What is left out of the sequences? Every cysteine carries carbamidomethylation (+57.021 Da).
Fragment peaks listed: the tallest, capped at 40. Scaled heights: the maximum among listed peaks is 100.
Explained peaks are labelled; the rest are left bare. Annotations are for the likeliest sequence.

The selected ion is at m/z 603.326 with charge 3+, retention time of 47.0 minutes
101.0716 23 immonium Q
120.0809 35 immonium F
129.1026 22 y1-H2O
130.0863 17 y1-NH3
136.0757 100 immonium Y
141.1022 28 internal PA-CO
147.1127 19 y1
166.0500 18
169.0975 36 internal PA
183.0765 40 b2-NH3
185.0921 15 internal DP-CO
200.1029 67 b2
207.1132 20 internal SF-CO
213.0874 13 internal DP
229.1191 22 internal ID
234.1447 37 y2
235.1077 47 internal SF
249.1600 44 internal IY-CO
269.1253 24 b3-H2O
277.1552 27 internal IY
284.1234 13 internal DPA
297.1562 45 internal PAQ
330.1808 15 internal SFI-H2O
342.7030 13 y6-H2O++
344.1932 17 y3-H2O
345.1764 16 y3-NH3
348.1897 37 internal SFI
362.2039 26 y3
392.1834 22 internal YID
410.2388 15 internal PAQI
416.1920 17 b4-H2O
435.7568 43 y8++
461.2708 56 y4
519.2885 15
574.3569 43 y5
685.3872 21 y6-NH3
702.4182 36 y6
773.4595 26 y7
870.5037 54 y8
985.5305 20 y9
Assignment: AQSFIYIDPAQIVQSK [firm]
PTMs: none
Chemical formula: C83H130N20O25
Matched intensity: 97%
Backbone bonds with an ion: 10 of 15
Protein: Alpha-2-macroglobulin (LOC106612537, A0ABM3FAY5)
Location: 1073-1088
Species: Salmo salar
Residues whose order the peaks leave open: A1-Q2, S3-I7

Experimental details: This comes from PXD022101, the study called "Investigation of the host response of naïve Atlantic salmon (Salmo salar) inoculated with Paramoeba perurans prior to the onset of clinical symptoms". The sample material stems from Salmo salar. Recorded for this sample: material: blood serum. Digestion of the proteins employed trypsin. Spectra were acquired by HCD fragmentation; the instrument was Q Exactive.